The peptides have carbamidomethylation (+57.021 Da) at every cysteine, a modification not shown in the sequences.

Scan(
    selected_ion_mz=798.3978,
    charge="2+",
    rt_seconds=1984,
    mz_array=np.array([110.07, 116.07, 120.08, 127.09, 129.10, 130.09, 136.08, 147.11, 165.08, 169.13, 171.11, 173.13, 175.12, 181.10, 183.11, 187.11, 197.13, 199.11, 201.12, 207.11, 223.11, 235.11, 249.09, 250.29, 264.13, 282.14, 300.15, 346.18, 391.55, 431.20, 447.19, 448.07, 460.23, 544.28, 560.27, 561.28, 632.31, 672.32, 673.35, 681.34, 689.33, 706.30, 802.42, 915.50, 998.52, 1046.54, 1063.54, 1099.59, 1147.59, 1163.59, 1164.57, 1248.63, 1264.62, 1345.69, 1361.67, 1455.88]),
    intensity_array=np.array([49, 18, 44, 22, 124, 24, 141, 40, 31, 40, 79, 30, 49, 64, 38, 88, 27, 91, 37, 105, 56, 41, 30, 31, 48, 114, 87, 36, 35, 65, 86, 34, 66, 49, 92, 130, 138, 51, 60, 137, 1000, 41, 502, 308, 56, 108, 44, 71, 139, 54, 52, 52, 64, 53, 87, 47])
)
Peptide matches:
  YAPTTM[+15.9949]LIGATNNGR - 80%
  YAP[+15.9949]TTMLIGATNNGR - 15%
Protein match: Electron transfer flavoprotein FAD-binding domain protein (etfA, E6MI07)
Species: Pseudoramibacter alactolyticus
Observed mass: 1594.781 Da
Assignments under the best match:
- immonium Y, 136.08
- int IG, 171.11
- y1, 175.12
- int PT-H2O, 181.10
- int PT, 199.11
- a2, 207.11
- b2, 235.11
- int TM[+15.9949], 249.09
- int PTT-H2O, 282.14
- int PTT, 300.15
- y3, 346.18
- int PTTM[+15.9949], 447.19
- y4, 460.23
- int PTTM[+15.9949]L, 560.27
- y5, 561.28
- y6, 632.31
- y13^2+, 681.34
- y7, 689.33
- y8, 802.42
- y9, 915.50
- y11-CH4SO, 1099.59
- y11, 1163.59
- y12, 1264.62
- y13, 1361.67

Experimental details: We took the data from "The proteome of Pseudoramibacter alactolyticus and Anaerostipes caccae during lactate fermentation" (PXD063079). The study's record names Anaerostipes caccae and Pseudoramibacter alactolyticus. The protein sample was treated with trypsin for digestion. Acquired on Q Exactive with HCD.